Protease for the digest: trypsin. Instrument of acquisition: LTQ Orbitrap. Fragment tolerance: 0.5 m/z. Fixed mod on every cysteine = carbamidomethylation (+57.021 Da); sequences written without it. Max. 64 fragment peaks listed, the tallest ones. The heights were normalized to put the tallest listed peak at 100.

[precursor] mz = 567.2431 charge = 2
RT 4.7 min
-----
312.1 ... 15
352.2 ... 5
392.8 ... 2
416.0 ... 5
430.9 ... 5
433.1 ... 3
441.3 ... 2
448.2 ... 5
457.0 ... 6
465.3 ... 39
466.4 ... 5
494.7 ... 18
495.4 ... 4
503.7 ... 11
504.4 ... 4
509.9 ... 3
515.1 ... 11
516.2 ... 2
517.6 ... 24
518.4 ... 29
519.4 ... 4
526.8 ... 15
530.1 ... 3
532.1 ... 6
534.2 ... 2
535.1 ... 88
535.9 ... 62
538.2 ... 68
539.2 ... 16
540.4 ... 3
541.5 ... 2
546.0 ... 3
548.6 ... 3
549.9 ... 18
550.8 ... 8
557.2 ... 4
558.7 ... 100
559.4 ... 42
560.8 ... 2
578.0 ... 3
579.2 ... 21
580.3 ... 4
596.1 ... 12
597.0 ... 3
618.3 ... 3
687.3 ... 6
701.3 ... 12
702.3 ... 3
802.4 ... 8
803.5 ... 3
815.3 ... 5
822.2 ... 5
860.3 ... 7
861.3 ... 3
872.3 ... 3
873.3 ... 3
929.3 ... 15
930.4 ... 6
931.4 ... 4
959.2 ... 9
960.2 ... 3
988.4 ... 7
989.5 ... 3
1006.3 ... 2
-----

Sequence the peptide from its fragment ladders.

Precursor at m/z 567.2431 and 2+, hence neutral mass 1132.472 Da.

The y-ion series, read from the C-terminus, with a start of 19.018 (water plus a proton):
y2 312.1: +293.1 = perhaps H + R (order unknown)
y3 441.3: +129.2 = E
y4 538.2: +96.9 = P
y5 701.3: +163.1 = Y
y6 815.3: +114.0 = N
y7 872.3: +57.0 = G
y8 929.3: +57.0 = G
From the last y ion up to MH+: 204.2 = perhaps F + G, or G + M(+15.99) (order unknown)

Here is the b series, read from the N-terminus and starting from a proton (1.007):
b? 433.1: +432.1 = a stretch of undetermined residues
b? 596.1: +163.0 = Y
b? 822.2: +226.1 = perhaps E + P, or L/I + L/I (order unknown)
b? 959.2: +137.0 = H
From the final b ion to the full peptide (MH+, water subtracted): 156.3 = R

Together the steps give {204.2}GGNYPEHR, with each open stretch written as its mass.

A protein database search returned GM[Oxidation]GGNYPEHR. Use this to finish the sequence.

204.2: GM[Oxidation], 204.057 by calculation
The whole peptide comes to 1132.472 Da, against 1132.472 measured.

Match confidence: 99%
Ion assignments:
| m/z | ion |
|---|---|
| 312.1 | y2 |
| 416.0 | b5-NH3 |
| 433.1 | b5 |
| 441.3 | y3 |
| 465.3 | y8(2+) |
| 538.2 | y4 |
| 539.2 | y4 iso1 |
| 578.0 | b6-H2O |
| 579.2 | b6-NH3 |
| 580.3 | b6-NH3 iso1 |
| 596.1 | b6 |
| 597.0 | b6 iso1 |
| 701.3 | y5 |
| 702.3 | y5 iso1 |
| 815.3 | y6 |
| 822.2 | b8 |
| 872.3 | y7 |
| 929.3 | y8 |
| 930.4 | y8 iso1 |
| 959.2 | b9 |
| 960.2 | b9 iso1 |